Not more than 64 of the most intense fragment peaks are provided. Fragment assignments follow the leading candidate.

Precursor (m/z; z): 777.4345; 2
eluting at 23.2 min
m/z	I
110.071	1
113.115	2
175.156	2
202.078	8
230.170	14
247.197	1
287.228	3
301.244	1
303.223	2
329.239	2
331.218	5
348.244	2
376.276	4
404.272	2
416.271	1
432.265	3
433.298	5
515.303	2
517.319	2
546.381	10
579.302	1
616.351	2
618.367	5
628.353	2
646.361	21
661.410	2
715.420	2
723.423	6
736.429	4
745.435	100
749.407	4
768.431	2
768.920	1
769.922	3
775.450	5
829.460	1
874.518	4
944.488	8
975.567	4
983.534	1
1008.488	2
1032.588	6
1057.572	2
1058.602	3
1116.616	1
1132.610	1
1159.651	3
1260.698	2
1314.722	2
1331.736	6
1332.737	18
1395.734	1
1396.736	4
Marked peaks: 230.170 = intact tag, 303.223 = a1, 331.218 = b1, 376.276 = y1, 404.272 = a2, 416.271 = y2-NH3, 432.265 = b2, 433.298 = y2, 515.303 = b3-CH4SO, 546.381 = y3, 579.302 = b3, 616.351 = b4-CH4SO, 661.410 = y4, 715.420 = b5-CH4SO, 745.435 = prec-CH4SO²⁺, 768.431 = prec-H2O²⁺, 768.920 = prec-NH3²⁺, 775.450 = y5, 829.460 = b6-CH4SO, 874.518 = y6, 944.488 = b7-CH4SO, 975.567 = y7, 1008.488 = b7, 1057.572 = b8-CH4SO, 1058.602 = y8-CH4SO, 1159.651 = y9-CH4SO
Leading candidate: (tmt)-TTM(ox)TVNDLGK(tmt)
P(correct): 99%
Other possibilities: none close
Molecular formula: C60[13C]8H118N14[15N]2O22S
Theoretical neutral mass: 1552.8536 Da
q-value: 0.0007
From protein: DinB family protein (EU348_14585, A0A411DPV2)
Protein positions: 147-156

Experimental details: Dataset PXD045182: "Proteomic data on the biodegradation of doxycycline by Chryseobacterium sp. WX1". This one is from Chryseobacterium sp. P567. Sample conditions: strain: WX1; material: cells; time: 24 h; medium: doxycycline degradation medium. The digest was prepared with trypsin. Fragment spectra were generated by HCD and measured on Orbitrap Exploris 480.